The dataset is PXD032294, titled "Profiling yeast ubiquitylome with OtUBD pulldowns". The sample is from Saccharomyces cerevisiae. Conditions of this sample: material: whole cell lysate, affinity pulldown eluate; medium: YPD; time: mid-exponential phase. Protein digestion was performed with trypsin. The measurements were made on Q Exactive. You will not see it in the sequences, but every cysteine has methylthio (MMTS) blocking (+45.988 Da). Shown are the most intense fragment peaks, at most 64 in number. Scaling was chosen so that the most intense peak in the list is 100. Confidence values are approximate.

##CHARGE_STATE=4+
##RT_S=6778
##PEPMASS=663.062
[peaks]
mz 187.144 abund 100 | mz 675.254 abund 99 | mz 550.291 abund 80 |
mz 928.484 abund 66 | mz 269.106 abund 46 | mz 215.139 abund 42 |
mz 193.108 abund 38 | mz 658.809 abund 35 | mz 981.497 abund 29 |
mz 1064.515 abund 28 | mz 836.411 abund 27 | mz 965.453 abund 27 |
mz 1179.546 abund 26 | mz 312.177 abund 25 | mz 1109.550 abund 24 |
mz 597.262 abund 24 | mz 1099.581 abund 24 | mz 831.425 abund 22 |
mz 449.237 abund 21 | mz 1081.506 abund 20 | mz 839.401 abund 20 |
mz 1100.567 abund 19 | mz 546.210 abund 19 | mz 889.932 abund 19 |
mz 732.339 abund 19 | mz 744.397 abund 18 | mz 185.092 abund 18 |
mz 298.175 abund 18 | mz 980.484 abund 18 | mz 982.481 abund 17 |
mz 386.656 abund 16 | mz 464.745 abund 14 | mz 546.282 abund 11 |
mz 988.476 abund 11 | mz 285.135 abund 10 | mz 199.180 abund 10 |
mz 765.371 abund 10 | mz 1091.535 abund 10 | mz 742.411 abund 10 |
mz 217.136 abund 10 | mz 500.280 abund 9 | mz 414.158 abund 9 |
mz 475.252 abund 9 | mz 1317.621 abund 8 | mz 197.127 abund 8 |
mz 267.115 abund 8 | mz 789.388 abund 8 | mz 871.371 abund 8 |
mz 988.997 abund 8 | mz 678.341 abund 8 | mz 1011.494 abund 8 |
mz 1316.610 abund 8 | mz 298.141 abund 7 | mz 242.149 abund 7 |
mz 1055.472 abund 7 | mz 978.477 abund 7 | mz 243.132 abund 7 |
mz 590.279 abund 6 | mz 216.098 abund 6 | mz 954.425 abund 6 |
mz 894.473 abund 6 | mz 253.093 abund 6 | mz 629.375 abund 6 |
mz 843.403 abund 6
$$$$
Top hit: HMYNEPVTTLFHDVEASQTHHR
Probability: 0.99
Alternatives: n/a
Mods: none | Monoisotopic mass: 2648.2190 Da | Protein match: Arginine permease CAN1 (CAN1, P04817) | Location: 14-35 | Taxon: Saccharomyces cerevisiae | Observed mass: 2648.219 Da | Stretches of unproven order: H1-M2, T9-L10, H21-R22
Marked peaks: internal-TL-CO 187.144, internal-PV 197.127, internal-TL 215.139, internal-SQ 216.098, internal-HD 253.093, b2 269.106, internal-FH 285.135, internal-PVT 298.175, y2 312.177, b6++ 386.656, b3-H2O 414.158, y3 449.237, b4 546.210, y4 550.291, y10++ 590.279, y11++ 658.809, b5 675.254, y5 678.341, y12++ 732.339, y6 765.371, y7 836.411, y14++ 839.401, b7 871.371, y15++ 889.932, b8-H2O 954.425, y8 965.453, b9-H2O 1055.472, y9 1064.515, y19++ 1109.550, y10 1179.546, y11 1316.610, y11 isotope 1317.621